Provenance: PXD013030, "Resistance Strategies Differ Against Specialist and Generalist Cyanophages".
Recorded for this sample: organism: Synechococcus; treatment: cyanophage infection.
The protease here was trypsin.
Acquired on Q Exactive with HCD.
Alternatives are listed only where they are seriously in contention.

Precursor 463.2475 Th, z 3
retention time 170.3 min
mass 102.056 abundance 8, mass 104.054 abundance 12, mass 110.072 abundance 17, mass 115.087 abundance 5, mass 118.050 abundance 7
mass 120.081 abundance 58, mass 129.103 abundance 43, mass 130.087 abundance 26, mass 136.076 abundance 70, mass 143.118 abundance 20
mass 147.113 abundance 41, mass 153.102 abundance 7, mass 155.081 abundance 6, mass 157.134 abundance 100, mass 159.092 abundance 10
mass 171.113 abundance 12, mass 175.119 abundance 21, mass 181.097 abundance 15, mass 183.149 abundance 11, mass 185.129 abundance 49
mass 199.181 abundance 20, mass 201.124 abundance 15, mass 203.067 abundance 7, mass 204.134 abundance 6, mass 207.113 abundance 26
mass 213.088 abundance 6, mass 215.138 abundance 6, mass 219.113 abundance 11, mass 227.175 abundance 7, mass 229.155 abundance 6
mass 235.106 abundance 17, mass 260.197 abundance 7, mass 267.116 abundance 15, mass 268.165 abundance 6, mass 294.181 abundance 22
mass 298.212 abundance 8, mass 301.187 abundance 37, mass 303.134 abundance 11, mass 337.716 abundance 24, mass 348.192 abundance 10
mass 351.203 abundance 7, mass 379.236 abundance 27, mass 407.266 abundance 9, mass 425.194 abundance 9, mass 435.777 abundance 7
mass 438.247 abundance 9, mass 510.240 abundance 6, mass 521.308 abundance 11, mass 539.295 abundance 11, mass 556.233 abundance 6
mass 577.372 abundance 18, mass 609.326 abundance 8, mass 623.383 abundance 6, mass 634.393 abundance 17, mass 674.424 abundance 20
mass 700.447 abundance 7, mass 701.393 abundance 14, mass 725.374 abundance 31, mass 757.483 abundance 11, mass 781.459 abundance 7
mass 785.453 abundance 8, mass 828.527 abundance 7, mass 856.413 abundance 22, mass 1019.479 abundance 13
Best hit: ALLAYMWTHPGK 99%
Theoretical neutral mass: 1386.7118 Da | Order not shown by the fragments: A1-L2
Interpreted peaks: 104.054 is immonium M | 110.072 is immonium H | 129.103 is y1-H2O | 130.087 is y1-NH3 | 136.076 is immonium Y | 147.113 is y1 | 155.081 is int PG | 157.134 is a2 | 159.092 is immonium W | 185.129 is b2 | 199.181 is int LL-CO | 204.134 is y2 | 207.113 is int AY-CO | 227.175 is int LL | 235.106 is int AY | 298.212 is b3 | 301.187 is y3 | 348.192 is int LAY | 425.194 is int WTH | 438.247 is y4 | 510.240 is y8 2+ | 539.295 is y5 | 556.233 is int MWTH | 725.374 is y6 | 856.413 is y7 | 1019.479 is y8